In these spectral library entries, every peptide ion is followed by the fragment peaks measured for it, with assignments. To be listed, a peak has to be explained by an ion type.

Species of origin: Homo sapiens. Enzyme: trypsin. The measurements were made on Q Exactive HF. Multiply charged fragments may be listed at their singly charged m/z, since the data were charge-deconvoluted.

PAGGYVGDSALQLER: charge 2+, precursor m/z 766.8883
136.076 15 Imm-Y
141.102 24 a2
169.097 20 b2
175.119 26 y1
185.128 3 internal AL
214.155 4 internal LQ-CO
226.118 13 b3
242.150 3 internal LQ
278.113 10 internal GGY
283.140 19 b4
304.161 3 y2
349.150 4 internal AGGY
377.182 3 internal GGYV
417.245 6 y3
418.208 38 a5
428.196 12 b5-H2O
446.204 32 b5
517.277 17 a6
545.272 14 b6
545.303 4 y4
658.388 10 y5
699.310 7 b8-H2O
717.321 3 b8
729.425 5 y6
757.883 4 precursor-H2O^2
816.457 31 y7
931.483 11 y8
988.505 100 y9
1087.574 55 y10
1250.636 12 y11
1307.659 10 y12
1364.680 38 y13
1435.717 18 y14
ID confidence: very strong

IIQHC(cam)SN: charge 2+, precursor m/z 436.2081
101.071 4 Imm-Q
110.072 11 Imm-H
133.043 1 Imm-C(cam)
133.061 21 y1
199.180 100 a2
203.066 2 y2-NH3
220.075 2 internal C(cam)S-CO
220.093 4 y2
227.175 15 b2
242.149 1 internal IQ
248.070 4 internal C(cam)S
266.125 13 internal QH
298.096 11 internal HC(cam)
355.233 3 b3
363.096 3 y3-NH3
371.152 3 y6-NH3^2
379.209 11 internal IQH
379.666 5 y6^2
380.124 16 y3
385.129 2 internal HC(cam)S
426.155 10 internal QHC(cam)
492.293 1 b4
499.171 1 y4-H2O
500.155 7 y4-NH3
513.187 4 internal QHC(cam)S
517.182 31 y4
539.239 6 internal IQHC(cam)
627.230 25 y5-H2O
628.213 30 y5-NH3
645.240 16 y5
652.323 1 b5
739.355 3 b6
740.312 1 y6-H2O
741.296 7 y6-NH3
758.324 31 y6
ID confidence: very strong

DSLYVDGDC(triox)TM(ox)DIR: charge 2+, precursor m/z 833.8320
136.076 33 Imm-Y
175.119 100 y1
201.123 2 internal SL
203.066 11 b2
229.118 2 internal DI
235.144 10 internal YV-CO
249.159 8 internal LY-CO
263.139 5 internal YV
277.154 9 internal LY
288.155 6 a3
288.203 75 y2
298.139 78 b3-H2O
316.150 59 b3
378.165 9 internal YVD
403.229 33 y3
451.218 8 a4
461.204 2 b4-H2O
479.213 24 b4
486.267 10 y4-CH4SO
532.256 7 y4-H2O
550.265 62 y4
550.287 3 a5
578.283 5 b5
587.314 9 y5-CH4SO
633.301 2 y5-H2O
651.313 35 y5
802.306 11 y6
956.343 2 y8-H2O
974.354 9 y8
1089.380 13 y9
1188.447 9 y10
ID confidence: strong